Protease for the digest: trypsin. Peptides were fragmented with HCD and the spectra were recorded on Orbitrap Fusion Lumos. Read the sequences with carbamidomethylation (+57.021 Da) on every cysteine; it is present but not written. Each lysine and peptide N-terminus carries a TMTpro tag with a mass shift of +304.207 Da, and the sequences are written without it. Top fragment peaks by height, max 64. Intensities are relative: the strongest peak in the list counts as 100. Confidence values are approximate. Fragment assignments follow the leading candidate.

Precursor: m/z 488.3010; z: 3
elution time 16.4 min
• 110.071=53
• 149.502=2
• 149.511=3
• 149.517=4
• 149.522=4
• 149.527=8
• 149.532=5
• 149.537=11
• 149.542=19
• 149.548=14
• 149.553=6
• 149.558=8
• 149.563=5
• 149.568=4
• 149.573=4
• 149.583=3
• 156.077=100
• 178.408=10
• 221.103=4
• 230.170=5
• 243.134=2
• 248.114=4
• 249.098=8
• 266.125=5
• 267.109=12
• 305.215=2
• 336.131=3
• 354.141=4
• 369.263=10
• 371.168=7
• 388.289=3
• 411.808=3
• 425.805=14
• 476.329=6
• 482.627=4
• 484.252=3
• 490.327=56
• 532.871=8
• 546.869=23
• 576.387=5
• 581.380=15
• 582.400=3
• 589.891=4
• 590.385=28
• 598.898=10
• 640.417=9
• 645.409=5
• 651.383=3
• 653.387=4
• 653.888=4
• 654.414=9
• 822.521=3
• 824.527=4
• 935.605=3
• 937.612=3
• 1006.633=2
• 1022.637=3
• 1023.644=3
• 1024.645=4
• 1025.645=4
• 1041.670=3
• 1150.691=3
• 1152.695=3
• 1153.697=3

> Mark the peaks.
110.071  immonium H
156.077  y1
243.134  IE internal
266.125  y2-H2O
267.109  y2-NH3
305.215  tag ion
354.141  y3-NH3
369.263  b1++
371.168  y3
425.805  b2++
482.627  precursor-NH3+++
484.252  y4
490.327  b3++
546.869  b4++
581.380  b5-H2O++
590.385  b5++
645.409  b6-H2O++
654.414  b6++

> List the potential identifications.
KIEISQH [firm]